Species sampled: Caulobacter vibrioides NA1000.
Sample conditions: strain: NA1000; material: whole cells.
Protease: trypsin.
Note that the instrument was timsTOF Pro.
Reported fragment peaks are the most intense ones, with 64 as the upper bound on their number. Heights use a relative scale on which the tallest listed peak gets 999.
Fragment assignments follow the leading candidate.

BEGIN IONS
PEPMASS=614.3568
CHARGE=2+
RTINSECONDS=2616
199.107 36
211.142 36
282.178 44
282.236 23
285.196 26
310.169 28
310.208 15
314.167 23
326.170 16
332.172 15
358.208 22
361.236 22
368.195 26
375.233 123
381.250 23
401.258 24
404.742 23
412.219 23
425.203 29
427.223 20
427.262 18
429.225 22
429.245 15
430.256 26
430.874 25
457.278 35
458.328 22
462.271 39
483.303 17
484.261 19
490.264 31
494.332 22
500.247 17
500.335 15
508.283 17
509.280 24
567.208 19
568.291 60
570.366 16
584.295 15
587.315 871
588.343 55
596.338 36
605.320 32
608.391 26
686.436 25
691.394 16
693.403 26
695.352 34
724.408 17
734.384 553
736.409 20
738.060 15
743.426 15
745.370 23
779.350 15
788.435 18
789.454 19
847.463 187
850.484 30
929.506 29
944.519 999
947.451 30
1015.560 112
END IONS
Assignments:
375.233: y3 +LSR
490.264: y4 +D
587.315: y5 +P
734.384: y6 +F
847.463: y7 +L
944.519: y8 +P
1015.560: y9 +A
508.283: y9++
381.250: b4
494.332: b5 +L
358.208: y3-NH3
211.142: internal PL
326.170: internal PDL
Interpretation: VLAPLFPDLSR
Match confidence: secure, 99%
Close rivals: -
Mods: none
Molecular formula: C58H94N14O15
Mass error: -2.7 ppm
Cleavages seen: 7 of 10
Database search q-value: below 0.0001
Source protein: Pseudouridine synthase (CCNA_00485, A0A0H3C4T0)
Position in protein: 43-53
Observed mass: 1226.699 Da
Stretches of unproven order: V1-L2, L9-R11